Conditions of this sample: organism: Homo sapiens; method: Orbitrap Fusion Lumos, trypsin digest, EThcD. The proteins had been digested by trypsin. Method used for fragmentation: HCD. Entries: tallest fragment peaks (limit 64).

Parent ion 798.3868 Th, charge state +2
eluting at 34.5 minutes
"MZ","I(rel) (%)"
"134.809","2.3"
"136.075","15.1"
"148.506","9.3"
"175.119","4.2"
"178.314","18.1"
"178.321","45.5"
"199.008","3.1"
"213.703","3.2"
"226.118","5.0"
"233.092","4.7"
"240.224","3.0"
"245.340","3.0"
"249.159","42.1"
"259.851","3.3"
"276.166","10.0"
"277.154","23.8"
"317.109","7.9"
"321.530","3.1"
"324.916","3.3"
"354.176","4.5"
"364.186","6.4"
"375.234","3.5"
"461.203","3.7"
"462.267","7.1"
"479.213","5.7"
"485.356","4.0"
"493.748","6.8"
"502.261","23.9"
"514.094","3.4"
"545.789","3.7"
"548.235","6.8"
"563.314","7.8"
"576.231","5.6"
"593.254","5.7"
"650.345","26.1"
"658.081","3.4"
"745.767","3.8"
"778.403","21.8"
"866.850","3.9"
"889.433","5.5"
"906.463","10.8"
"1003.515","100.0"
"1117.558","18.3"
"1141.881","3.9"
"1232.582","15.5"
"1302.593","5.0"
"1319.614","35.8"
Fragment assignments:
175.12 → y1
276.17 → y2
375.23 → y3
462.27 → y4
563.31 → y5
650.35 → y6
778.40 → y7
906.46 → y8
1003.52 → y9
502.26 → y9²⁺
1117.56 → y10
1232.58 → y11
1319.61 → y12
277.15 → b2
364.19 → b3
479.21 → b4
593.25 → b5
889.43 → y8-NH3
493.75 → y9-NH3²⁺
461.20 → b4-H2O
576.23 → b5-NH3
1302.59 → b12-H2O
249.16 → a2
226.12 → internal PQ
317.11 → internal SDN
354.18 → internal PQQ
136.08 → immonium Y
Proposed peptide: YLSDNPQQSTSVTR [confident]
Formula: C66H106N20O26; Error: +0.2 ppm; Backbone bonds with an ion: 12 of 13; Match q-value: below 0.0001; Precursor neutral mass: 1594.759 Da